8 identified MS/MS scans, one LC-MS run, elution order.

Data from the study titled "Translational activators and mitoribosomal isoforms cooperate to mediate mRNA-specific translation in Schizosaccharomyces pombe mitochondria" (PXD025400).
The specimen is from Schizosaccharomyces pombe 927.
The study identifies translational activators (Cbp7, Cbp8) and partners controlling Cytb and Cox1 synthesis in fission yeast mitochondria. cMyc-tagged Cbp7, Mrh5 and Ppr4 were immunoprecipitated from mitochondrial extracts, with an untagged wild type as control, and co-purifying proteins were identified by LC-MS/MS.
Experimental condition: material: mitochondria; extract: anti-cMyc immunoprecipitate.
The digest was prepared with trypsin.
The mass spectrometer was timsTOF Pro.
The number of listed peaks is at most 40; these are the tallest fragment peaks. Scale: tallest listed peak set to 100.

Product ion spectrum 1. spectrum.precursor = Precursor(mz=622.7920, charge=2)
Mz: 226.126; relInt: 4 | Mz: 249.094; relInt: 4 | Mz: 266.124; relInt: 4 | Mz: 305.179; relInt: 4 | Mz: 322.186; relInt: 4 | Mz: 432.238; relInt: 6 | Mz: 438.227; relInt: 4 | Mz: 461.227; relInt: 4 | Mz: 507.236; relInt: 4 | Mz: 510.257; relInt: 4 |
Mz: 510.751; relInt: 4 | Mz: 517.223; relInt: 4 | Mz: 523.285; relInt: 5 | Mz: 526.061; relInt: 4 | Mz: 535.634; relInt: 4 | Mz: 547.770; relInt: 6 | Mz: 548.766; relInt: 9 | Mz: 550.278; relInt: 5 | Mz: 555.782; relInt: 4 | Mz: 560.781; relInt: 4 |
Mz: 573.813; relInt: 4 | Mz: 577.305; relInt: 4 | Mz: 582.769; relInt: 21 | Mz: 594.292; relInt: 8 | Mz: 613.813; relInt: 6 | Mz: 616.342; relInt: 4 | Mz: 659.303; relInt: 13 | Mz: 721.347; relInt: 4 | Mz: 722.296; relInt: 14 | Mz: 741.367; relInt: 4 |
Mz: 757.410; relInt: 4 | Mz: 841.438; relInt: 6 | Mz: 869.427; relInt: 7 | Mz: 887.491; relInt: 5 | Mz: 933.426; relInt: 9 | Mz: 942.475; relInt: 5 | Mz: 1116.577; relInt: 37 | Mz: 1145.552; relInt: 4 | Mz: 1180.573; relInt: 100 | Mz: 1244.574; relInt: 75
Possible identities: {"GM(+15.99)RVM(+15.99)DFAGTK": "90%"}
Modified residues: oxidation on M2 and oxidation on M5
Elemental formula: C51H85N15O17S2
Annotation:
Mz: 226.126; relInt: 4; label: n/a | Mz: 249.094; relInt: 4; label: n/a | Mz: 266.124; relInt: 4; label: n/a | Mz: 305.179; relInt: 4; label: y3 | Mz: 322.186; relInt: 4; label: n/a | Mz: 432.238; relInt: 6; label: n/a | Mz: 438.227; relInt: 4; label: n/a | Mz: 461.227; relInt: 4; label: n/a | Mz: 507.236; relInt: 4; label: n/a | Mz: 510.257; relInt: 4; label: n/a |
Mz: 510.751; relInt: 4; label: n/a | Mz: 517.223; relInt: 4; label: n/a | Mz: 523.285; relInt: 5; label: y5 | Mz: 526.061; relInt: 4; label: n/a | Mz: 535.634; relInt: 4; label: n/a | Mz: 547.770; relInt: 6; label: n/a | Mz: 548.766; relInt: 9; label: n/a | Mz: 550.278; relInt: 5; label: n/a | Mz: 555.782; relInt: 4; label: n/a | Mz: 560.781; relInt: 4; label: n/a |
Mz: 573.813; relInt: 4; label: n/a | Mz: 577.305; relInt: 4; label: n/a | Mz: 582.769; relInt: 21; label: n/a | Mz: 594.292; relInt: 8; label: y10²⁺ | Mz: 613.813; relInt: 6; label: n/a | Mz: 616.342; relInt: 4; label: n/a | Mz: 659.303; relInt: 13; label: n/a | Mz: 721.347; relInt: 4; label: y7-CH4SO | Mz: 722.296; relInt: 14; label: b6 | Mz: 741.367; relInt: 4; label: n/a |
Mz: 757.410; relInt: 4; label: n/a | Mz: 841.438; relInt: 6; label: n/a | Mz: 869.427; relInt: 7; label: n/a | Mz: 887.491; relInt: 5; label: n/a | Mz: 933.426; relInt: 9; label: b9-CH4SO | Mz: 942.475; relInt: 5; label: n/a | Mz: 1116.577; relInt: 37; label: n/a | Mz: 1145.552; relInt: 4; label: n/a | Mz: 1180.573; relInt: 100; label: n/a | Mz: 1244.574; relInt: 75; label: parent

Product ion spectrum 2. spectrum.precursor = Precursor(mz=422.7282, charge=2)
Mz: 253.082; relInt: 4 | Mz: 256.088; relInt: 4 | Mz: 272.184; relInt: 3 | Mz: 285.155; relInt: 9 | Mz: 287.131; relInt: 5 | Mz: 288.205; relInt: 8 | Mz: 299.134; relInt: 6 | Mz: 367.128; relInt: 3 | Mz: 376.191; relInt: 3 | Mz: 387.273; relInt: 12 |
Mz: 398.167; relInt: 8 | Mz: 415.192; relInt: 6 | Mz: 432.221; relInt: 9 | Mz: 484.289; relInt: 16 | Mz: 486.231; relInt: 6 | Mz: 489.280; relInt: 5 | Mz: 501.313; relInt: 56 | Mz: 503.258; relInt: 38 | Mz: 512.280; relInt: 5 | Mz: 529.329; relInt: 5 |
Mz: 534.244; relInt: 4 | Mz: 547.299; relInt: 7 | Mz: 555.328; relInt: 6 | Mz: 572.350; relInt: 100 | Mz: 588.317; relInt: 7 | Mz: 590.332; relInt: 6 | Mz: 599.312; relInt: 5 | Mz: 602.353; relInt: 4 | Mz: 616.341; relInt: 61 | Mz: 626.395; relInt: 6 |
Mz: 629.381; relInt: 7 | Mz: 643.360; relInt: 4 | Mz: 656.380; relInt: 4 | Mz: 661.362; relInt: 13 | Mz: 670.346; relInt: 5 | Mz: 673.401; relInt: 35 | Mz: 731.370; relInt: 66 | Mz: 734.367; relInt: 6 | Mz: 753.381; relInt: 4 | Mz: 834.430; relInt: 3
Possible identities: {"LDLAQER": "99%"}
Modified residues: none
Elemental formula: C35H61N11O13
Annotation:
Mz: 253.082; relInt: 4; label: n/a | Mz: 256.088; relInt: 4; label: n/a | Mz: 272.184; relInt: 3; label: n/a | Mz: 285.155; relInt: 9; label: n/a | Mz: 287.131; relInt: 5; label: n/a | Mz: 288.205; relInt: 8; label: n/a | Mz: 299.134; relInt: 6; label: n/a | Mz: 367.128; relInt: 3; label: n/a | Mz: 376.191; relInt: 3; label: n/a | Mz: 387.273; relInt: 12; label: n/a |
Mz: 398.167; relInt: 8; label: n/a | Mz: 415.192; relInt: 6; label: y3-NH3 | Mz: 432.221; relInt: 9; label: y3 | Mz: 484.289; relInt: 16; label: n/a | Mz: 486.231; relInt: 6; label: y4-NH3 | Mz: 489.280; relInt: 5; label: n/a | Mz: 501.313; relInt: 56; label: n/a | Mz: 503.258; relInt: 38; label: y4 | Mz: 512.280; relInt: 5; label: n/a | Mz: 529.329; relInt: 5; label: n/a |
Mz: 534.244; relInt: 4; label: n/a | Mz: 547.299; relInt: 7; label: n/a | Mz: 555.328; relInt: 6; label: n/a | Mz: 572.350; relInt: 100; label: n/a | Mz: 588.317; relInt: 7; label: n/a | Mz: 590.332; relInt: 6; label: n/a | Mz: 599.312; relInt: 5; label: y5-NH3 | Mz: 602.353; relInt: 4; label: n/a | Mz: 616.341; relInt: 61; label: y5 | Mz: 626.395; relInt: 6; label: n/a |
Mz: 629.381; relInt: 7; label: n/a | Mz: 643.360; relInt: 4; label: n/a | Mz: 656.380; relInt: 4; label: n/a | Mz: 661.362; relInt: 13; label: n/a | Mz: 670.346; relInt: 5; label: b6 | Mz: 673.401; relInt: 35; label: n/a | Mz: 731.370; relInt: 66; label: y6 | Mz: 734.367; relInt: 6; label: n/a | Mz: 753.381; relInt: 4; label: n/a | Mz: 834.430; relInt: 3; label: n/a

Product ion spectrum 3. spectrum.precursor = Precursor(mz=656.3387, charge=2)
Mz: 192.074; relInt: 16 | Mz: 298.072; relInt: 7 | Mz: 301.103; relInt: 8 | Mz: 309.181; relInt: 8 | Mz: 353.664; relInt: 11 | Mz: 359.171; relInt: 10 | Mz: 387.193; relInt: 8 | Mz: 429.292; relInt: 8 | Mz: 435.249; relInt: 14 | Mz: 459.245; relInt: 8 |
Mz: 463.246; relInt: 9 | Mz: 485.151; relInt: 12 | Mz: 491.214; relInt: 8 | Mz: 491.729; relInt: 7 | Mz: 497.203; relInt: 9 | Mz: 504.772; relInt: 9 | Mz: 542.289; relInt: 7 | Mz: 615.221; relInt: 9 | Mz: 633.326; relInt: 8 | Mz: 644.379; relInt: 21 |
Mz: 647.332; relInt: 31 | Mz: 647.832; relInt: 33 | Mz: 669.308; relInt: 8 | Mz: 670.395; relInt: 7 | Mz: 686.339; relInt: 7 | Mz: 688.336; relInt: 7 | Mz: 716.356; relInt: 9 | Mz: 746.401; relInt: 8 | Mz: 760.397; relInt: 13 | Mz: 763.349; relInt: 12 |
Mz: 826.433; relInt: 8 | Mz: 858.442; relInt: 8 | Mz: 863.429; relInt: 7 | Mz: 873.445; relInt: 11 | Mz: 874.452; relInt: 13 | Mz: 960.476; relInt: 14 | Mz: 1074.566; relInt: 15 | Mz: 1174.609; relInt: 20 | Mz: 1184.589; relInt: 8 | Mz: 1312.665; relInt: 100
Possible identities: {"HTISNDENLLR": "90%"}
Modified residues: none
Elemental formula: C54H90N18O20
Annotation:
Mz: 192.074; relInt: 16; label: n/a | Mz: 298.072; relInt: 7; label: n/a | Mz: 301.103; relInt: 8; label: n/a | Mz: 309.181; relInt: 8; label: n/a | Mz: 353.664; relInt: 11; label: n/a | Mz: 359.171; relInt: 10; label: n/a | Mz: 387.193; relInt: 8; label: n/a | Mz: 429.292; relInt: 8; label: n/a | Mz: 435.249; relInt: 14; label: n/a | Mz: 459.245; relInt: 8; label: n/a |
Mz: 463.246; relInt: 9; label: n/a | Mz: 485.151; relInt: 12; label: n/a | Mz: 491.214; relInt: 8; label: n/a | Mz: 491.729; relInt: 7; label: n/a | Mz: 497.203; relInt: 9; label: n/a | Mz: 504.772; relInt: 9; label: n/a | Mz: 542.289; relInt: 7; label: n/a | Mz: 615.221; relInt: 9; label: n/a | Mz: 633.326; relInt: 8; label: n/a | Mz: 644.379; relInt: 21; label: y5 |
Mz: 647.332; relInt: 31; label: parent-H2O²⁺ | Mz: 647.832; relInt: 33; label: parent-NH3²⁺ | Mz: 669.308; relInt: 8; label: n/a | Mz: 670.395; relInt: 7; label: n/a | Mz: 686.339; relInt: 7; label: n/a | Mz: 688.336; relInt: 7; label: n/a | Mz: 716.356; relInt: 9; label: n/a | Mz: 746.401; relInt: 8; label: n/a | Mz: 760.397; relInt: 13; label: n/a | Mz: 763.349; relInt: 12; label: n/a |
Mz: 826.433; relInt: 8; label: n/a | Mz: 858.442; relInt: 8; label: n/a | Mz: 863.429; relInt: 7; label: n/a | Mz: 873.445; relInt: 11; label: y7 | Mz: 874.452; relInt: 13; label: n/a | Mz: 960.476; relInt: 14; label: y8 | Mz: 1074.566; relInt: 15; label: n/a | Mz: 1174.609; relInt: 20; label: y10 | Mz: 1184.589; relInt: 8; label: n/a | Mz: 1312.665; relInt: 100; label: n/a

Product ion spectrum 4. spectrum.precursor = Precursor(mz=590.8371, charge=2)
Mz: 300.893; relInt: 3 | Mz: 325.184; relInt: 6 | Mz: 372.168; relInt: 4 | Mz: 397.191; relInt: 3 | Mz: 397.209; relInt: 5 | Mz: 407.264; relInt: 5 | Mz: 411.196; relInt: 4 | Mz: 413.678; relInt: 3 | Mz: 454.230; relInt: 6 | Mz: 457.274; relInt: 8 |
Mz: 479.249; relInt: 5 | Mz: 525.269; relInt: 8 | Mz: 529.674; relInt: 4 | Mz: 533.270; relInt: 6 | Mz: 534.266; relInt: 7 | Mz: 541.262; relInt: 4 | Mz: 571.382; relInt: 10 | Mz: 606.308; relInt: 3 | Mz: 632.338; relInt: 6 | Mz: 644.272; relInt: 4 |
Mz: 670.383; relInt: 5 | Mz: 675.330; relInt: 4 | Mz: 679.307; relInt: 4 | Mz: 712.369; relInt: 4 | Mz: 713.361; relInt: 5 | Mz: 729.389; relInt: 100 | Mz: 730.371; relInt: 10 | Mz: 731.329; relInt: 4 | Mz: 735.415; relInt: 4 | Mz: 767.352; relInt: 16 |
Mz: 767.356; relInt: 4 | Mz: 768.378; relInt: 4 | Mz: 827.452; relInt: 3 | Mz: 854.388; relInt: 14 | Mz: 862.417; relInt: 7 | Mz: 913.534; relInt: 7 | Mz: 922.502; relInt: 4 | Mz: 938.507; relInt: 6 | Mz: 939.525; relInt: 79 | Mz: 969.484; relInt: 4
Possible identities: {"LQPIPVQETR": "90%"}
Modified residues: none
Elemental formula: C52H89N15O16
Annotation:
Mz: 300.893; relInt: 3; label: n/a | Mz: 325.184; relInt: 6; label: n/a | Mz: 372.168; relInt: 4; label: n/a | Mz: 397.191; relInt: 3; label: n/a | Mz: 397.209; relInt: 5; label: n/a | Mz: 407.264; relInt: 5; label: int(PIPV) | Mz: 411.196; relInt: 4; label: n/a | Mz: 413.678; relInt: 3; label: n/a | Mz: 454.230; relInt: 6; label: int(PVQE) | Mz: 457.274; relInt: 8; label: n/a |
Mz: 479.249; relInt: 5; label: n/a | Mz: 525.269; relInt: 8; label: n/a | Mz: 529.674; relInt: 4; label: n/a | Mz: 533.270; relInt: 6; label: y4 | Mz: 534.266; relInt: 7; label: n/a | Mz: 541.262; relInt: 4; label: n/a | Mz: 571.382; relInt: 10; label: n/a | Mz: 606.308; relInt: 3; label: n/a | Mz: 632.338; relInt: 6; label: y5 | Mz: 644.272; relInt: 4; label: n/a |
Mz: 670.383; relInt: 5; label: n/a | Mz: 675.330; relInt: 4; label: n/a | Mz: 679.307; relInt: 4; label: n/a | Mz: 712.369; relInt: 4; label: y6-NH3 | Mz: 713.361; relInt: 5; label: n/a | Mz: 729.389; relInt: 100; label: y6 | Mz: 730.371; relInt: 10; label: n/a | Mz: 731.329; relInt: 4; label: n/a | Mz: 735.415; relInt: 4; label: n/a | Mz: 767.352; relInt: 16; label: n/a |
Mz: 767.356; relInt: 4; label: n/a | Mz: 768.378; relInt: 4; label: n/a | Mz: 827.452; relInt: 3; label: n/a | Mz: 854.388; relInt: 14; label: n/a | Mz: 862.417; relInt: 7; label: n/a | Mz: 913.534; relInt: 7; label: n/a | Mz: 922.502; relInt: 4; label: y8-NH3 | Mz: 938.507; relInt: 6; label: n/a | Mz: 939.525; relInt: 79; label: y8 | Mz: 969.484; relInt: 4; label: n/a
Probably co-isolated: VLLSPEGSSYK [z=2] - y3 at 397.209 | y5 at 541.262 | y7 at 767.356 | y8 at 854.388

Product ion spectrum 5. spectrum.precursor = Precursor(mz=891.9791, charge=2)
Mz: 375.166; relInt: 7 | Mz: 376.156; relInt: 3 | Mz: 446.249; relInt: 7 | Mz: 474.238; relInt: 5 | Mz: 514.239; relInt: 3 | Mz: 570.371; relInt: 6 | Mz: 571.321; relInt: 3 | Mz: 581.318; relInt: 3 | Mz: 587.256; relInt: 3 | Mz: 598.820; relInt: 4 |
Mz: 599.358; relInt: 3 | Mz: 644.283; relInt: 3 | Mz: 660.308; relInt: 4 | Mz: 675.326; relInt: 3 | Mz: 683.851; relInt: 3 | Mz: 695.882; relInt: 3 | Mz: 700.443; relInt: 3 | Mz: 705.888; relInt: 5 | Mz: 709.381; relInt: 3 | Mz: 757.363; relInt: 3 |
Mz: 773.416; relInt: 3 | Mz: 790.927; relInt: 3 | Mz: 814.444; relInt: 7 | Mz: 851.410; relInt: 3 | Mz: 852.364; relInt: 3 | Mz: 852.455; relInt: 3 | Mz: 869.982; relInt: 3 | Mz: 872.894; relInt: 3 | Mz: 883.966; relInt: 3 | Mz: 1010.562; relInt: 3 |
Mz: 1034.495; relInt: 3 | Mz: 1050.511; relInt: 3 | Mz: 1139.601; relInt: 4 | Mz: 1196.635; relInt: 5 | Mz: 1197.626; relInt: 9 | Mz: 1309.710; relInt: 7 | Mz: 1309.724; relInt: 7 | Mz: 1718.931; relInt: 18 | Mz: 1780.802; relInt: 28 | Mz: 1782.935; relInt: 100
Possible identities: {"IM(+15.99)NVIGEPVDERGPIK": "90%"}
Modified residues: oxidation on M2
Elemental formula: C77H131N21O25S
Annotation:
Mz: 375.166; relInt: 7; label: b3 | Mz: 376.156; relInt: 3; label: n/a | Mz: 446.249; relInt: 7; label: n/a | Mz: 474.238; relInt: 5; label: b4 | Mz: 514.239; relInt: 3; label: n/a | Mz: 570.371; relInt: 6; label: y5 | Mz: 571.321; relInt: 3; label: n/a | Mz: 581.318; relInt: 3; label: n/a | Mz: 587.256; relInt: 3; label: n/a | Mz: 598.820; relInt: 4; label: y11²⁺ |
Mz: 599.358; relInt: 3; label: n/a | Mz: 644.283; relInt: 3; label: n/a | Mz: 660.308; relInt: 4; label: n/a | Mz: 675.326; relInt: 3; label: n/a | Mz: 683.851; relInt: 3; label: n/a | Mz: 695.882; relInt: 3; label: y13-H2O²⁺ | Mz: 700.443; relInt: 3; label: n/a | Mz: 705.888; relInt: 5; label: n/a | Mz: 709.381; relInt: 3; label: n/a | Mz: 757.363; relInt: 3; label: n/a |
Mz: 773.416; relInt: 3; label: n/a | Mz: 790.927; relInt: 3; label: n/a | Mz: 814.444; relInt: 7; label: y7 | Mz: 851.410; relInt: 3; label: n/a | Mz: 852.364; relInt: 3; label: n/a | Mz: 852.455; relInt: 3; label: n/a | Mz: 869.982; relInt: 3; label: n/a | Mz: 872.894; relInt: 3; label: n/a | Mz: 883.966; relInt: 3; label: n/a | Mz: 1010.562; relInt: 3; label: y9 |
Mz: 1034.495; relInt: 3; label: n/a | Mz: 1050.511; relInt: 3; label: n/a | Mz: 1139.601; relInt: 4; label: y10 | Mz: 1196.635; relInt: 5; label: y11 | Mz: 1197.626; relInt: 9; label: n/a | Mz: 1309.710; relInt: 7; label: y12 | Mz: 1309.724; relInt: 7; label: n/a | Mz: 1718.931; relInt: 18; label: n/a | Mz: 1780.802; relInt: 28; label: n/a | Mz: 1782.935; relInt: 100; label: parent

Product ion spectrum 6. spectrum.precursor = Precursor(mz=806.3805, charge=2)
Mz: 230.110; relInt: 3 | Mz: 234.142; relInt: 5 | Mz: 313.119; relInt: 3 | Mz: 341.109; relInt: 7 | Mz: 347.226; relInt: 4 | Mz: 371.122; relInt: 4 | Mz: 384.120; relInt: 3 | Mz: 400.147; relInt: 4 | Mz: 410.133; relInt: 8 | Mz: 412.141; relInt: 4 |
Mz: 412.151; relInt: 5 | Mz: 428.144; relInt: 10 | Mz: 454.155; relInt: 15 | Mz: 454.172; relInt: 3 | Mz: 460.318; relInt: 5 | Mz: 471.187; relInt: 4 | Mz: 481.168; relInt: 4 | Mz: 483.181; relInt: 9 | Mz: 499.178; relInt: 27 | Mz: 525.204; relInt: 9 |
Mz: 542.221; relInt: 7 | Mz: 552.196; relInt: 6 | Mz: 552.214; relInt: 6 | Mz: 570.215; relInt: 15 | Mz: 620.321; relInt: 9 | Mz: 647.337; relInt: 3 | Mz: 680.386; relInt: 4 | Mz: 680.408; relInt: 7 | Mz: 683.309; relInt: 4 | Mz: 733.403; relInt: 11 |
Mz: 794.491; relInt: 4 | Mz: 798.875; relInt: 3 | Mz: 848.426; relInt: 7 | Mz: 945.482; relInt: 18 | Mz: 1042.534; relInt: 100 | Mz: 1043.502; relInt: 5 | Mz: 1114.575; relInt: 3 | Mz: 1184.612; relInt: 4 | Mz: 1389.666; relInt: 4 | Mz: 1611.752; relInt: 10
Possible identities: {"ANNEQDM(+15.99)LGYLISK": "90%"}
Modified residues: oxidation on M7
Elemental formula: C68H110N18O25S
Annotation:
Mz: 230.110; relInt: 3; label: n/a | Mz: 234.142; relInt: 5; label: y2 | Mz: 313.119; relInt: 3; label: n/a | Mz: 341.109; relInt: 7; label: n/a | Mz: 347.226; relInt: 4; label: y3 | Mz: 371.122; relInt: 4; label: n/a | Mz: 384.120; relInt: 3; label: n/a | Mz: 400.147; relInt: 4; label: n/a | Mz: 410.133; relInt: 8; label: n/a | Mz: 412.141; relInt: 4; label: n/a |
Mz: 412.151; relInt: 5; label: b4-NH3 | Mz: 428.144; relInt: 10; label: n/a | Mz: 454.155; relInt: 15; label: n/a | Mz: 454.172; relInt: 3; label: n/a | Mz: 460.318; relInt: 5; label: y4 | Mz: 471.187; relInt: 4; label: n/a | Mz: 481.168; relInt: 4; label: n/a | Mz: 483.181; relInt: 9; label: n/a | Mz: 499.178; relInt: 27; label: n/a | Mz: 525.204; relInt: 9; label: n/a |
Mz: 542.221; relInt: 7; label: n/a | Mz: 552.196; relInt: 6; label: n/a | Mz: 552.214; relInt: 6; label: n/a | Mz: 570.215; relInt: 15; label: n/a | Mz: 620.321; relInt: 9; label: n/a | Mz: 647.337; relInt: 3; label: n/a | Mz: 680.386; relInt: 4; label: n/a | Mz: 680.408; relInt: 7; label: y6 | Mz: 683.309; relInt: 4; label: n/a | Mz: 733.403; relInt: 11; label: n/a |
Mz: 794.491; relInt: 4; label: n/a | Mz: 798.875; relInt: 3; label: n/a | Mz: 848.426; relInt: 7; label: n/a | Mz: 945.482; relInt: 18; label: n/a | Mz: 1042.534; relInt: 100; label: n/a | Mz: 1043.502; relInt: 5; label: n/a | Mz: 1114.575; relInt: 3; label: n/a | Mz: 1184.612; relInt: 4; label: n/a | Mz: 1389.666; relInt: 4; label: n/a | Mz: 1611.752; relInt: 10; label: n/a

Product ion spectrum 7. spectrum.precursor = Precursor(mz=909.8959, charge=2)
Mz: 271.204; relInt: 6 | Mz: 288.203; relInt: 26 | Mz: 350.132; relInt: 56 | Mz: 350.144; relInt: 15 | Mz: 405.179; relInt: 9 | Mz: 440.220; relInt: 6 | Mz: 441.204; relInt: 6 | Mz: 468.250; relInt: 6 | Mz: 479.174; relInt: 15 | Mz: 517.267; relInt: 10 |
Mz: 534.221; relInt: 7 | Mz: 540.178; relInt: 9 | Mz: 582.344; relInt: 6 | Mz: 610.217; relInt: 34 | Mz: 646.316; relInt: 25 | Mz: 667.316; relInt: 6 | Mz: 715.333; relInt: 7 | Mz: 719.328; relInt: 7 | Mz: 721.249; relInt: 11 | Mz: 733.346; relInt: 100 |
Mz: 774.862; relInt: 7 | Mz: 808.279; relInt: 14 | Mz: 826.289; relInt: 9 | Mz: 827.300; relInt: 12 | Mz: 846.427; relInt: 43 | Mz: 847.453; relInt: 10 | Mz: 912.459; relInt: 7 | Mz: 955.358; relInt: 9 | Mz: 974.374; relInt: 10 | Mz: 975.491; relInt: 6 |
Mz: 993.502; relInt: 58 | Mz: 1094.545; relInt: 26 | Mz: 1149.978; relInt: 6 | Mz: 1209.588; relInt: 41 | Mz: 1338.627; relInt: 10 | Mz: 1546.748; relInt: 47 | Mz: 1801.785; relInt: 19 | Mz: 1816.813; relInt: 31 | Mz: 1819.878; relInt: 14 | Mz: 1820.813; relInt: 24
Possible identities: {"AYDMEDTFISENDIR": "99%"}
Modified residues: none
Elemental formula: C77H115N19O30S
Annotation:
Mz: 271.204; relInt: 6; label: n/a | Mz: 288.203; relInt: 26; label: y2 | Mz: 350.132; relInt: 56; label: b3 | Mz: 350.144; relInt: 15; label: n/a | Mz: 405.179; relInt: 9; label: n/a | Mz: 440.220; relInt: 6; label: n/a | Mz: 441.204; relInt: 6; label: n/a | Mz: 468.250; relInt: 6; label: n/a | Mz: 479.174; relInt: 15; label: n/a | Mz: 517.267; relInt: 10; label: y4 |
Mz: 534.221; relInt: 7; label: n/a | Mz: 540.178; relInt: 9; label: n/a | Mz: 582.344; relInt: 6; label: n/a | Mz: 610.217; relInt: 34; label: b5 | Mz: 646.316; relInt: 25; label: y5 | Mz: 667.316; relInt: 6; label: n/a | Mz: 715.333; relInt: 7; label: y6-H2O | Mz: 719.328; relInt: 7; label: n/a | Mz: 721.249; relInt: 11; label: n/a | Mz: 733.346; relInt: 100; label: y6 |
Mz: 774.862; relInt: 7; label: n/a | Mz: 808.279; relInt: 14; label: b7-H2O | Mz: 826.289; relInt: 9; label: b7 | Mz: 827.300; relInt: 12; label: n/a | Mz: 846.427; relInt: 43; label: y7 | Mz: 847.453; relInt: 10; label: n/a | Mz: 912.459; relInt: 7; label: n/a | Mz: 955.358; relInt: 9; label: b8-H2O | Mz: 974.374; relInt: 10; label: n/a | Mz: 975.491; relInt: 6; label: y8-H2O |
Mz: 993.502; relInt: 58; label: y8 | Mz: 1094.545; relInt: 26; label: y9 | Mz: 1149.978; relInt: 6; label: n/a | Mz: 1209.588; relInt: 41; label: y10 | Mz: 1338.627; relInt: 10; label: y11 | Mz: 1546.748; relInt: 47; label: n/a | Mz: 1801.785; relInt: 19; label: n/a | Mz: 1816.813; relInt: 31; label: n/a | Mz: 1819.878; relInt: 14; label: n/a | Mz: 1820.813; relInt: 24; label: n/a

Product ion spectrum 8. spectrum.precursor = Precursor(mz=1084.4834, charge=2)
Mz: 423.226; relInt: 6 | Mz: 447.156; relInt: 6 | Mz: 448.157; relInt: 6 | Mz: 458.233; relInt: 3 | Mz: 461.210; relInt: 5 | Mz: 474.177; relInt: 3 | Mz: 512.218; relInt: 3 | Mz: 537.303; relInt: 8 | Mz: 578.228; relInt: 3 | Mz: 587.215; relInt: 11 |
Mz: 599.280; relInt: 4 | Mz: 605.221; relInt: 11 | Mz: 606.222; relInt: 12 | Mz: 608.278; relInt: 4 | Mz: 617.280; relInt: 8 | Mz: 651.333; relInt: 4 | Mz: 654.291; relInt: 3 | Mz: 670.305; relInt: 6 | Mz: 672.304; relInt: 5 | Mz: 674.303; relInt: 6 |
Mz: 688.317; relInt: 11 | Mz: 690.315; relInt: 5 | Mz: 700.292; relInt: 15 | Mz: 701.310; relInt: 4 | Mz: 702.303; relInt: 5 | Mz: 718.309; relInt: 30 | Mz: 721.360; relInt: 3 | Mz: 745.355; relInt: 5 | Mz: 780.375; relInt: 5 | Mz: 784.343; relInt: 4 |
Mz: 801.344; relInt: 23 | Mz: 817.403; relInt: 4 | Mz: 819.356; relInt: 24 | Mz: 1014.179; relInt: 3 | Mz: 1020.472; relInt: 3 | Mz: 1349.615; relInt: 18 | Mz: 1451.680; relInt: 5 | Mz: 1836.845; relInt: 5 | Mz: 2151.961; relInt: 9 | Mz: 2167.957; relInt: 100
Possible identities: {"MAEDGTITPEDIDEDIFEK": "90%"}
Modified residues: none
Elemental formula: C92H142N20O38S
Annotation:
Mz: 423.226; relInt: 6; label: y3 | Mz: 447.156; relInt: 6; label: b4 | Mz: 448.157; relInt: 6; label: n/a | Mz: 458.233; relInt: 3; label: n/a | Mz: 461.210; relInt: 5; label: n/a | Mz: 474.177; relInt: 3; label: n/a | Mz: 512.218; relInt: 3; label: n/a | Mz: 537.303; relInt: 8; label: n/a | Mz: 578.228; relInt: 3; label: n/a | Mz: 587.215; relInt: 11; label: b6-H2O |
Mz: 599.280; relInt: 4; label: n/a | Mz: 605.221; relInt: 11; label: b6 | Mz: 606.222; relInt: 12; label: n/a | Mz: 608.278; relInt: 4; label: n/a | Mz: 617.280; relInt: 8; label: n/a | Mz: 651.333; relInt: 4; label: y5 | Mz: 654.291; relInt: 3; label: n/a | Mz: 670.305; relInt: 6; label: n/a | Mz: 672.304; relInt: 5; label: n/a | Mz: 674.303; relInt: 6; label: n/a |
Mz: 688.317; relInt: 11; label: n/a | Mz: 690.315; relInt: 5; label: a7 | Mz: 700.292; relInt: 15; label: b7-H2O | Mz: 701.310; relInt: 4; label: n/a | Mz: 702.303; relInt: 5; label: n/a | Mz: 718.309; relInt: 30; label: b7 | Mz: 721.360; relInt: 3; label: n/a | Mz: 745.355; relInt: 5; label: n/a | Mz: 780.375; relInt: 5; label: y6 | Mz: 784.343; relInt: 4; label: n/a |
Mz: 801.344; relInt: 23; label: b8-H2O | Mz: 817.403; relInt: 4; label: n/a | Mz: 819.356; relInt: 24; label: b8 | Mz: 1014.179; relInt: 3; label: n/a | Mz: 1020.472; relInt: 3; label: n/a | Mz: 1349.615; relInt: 18; label: y11 | Mz: 1451.680; relInt: 5; label: n/a | Mz: 1836.845; relInt: 5; label: y16 | Mz: 2151.961; relInt: 9; label: n/a | Mz: 2167.957; relInt: 100; label: parent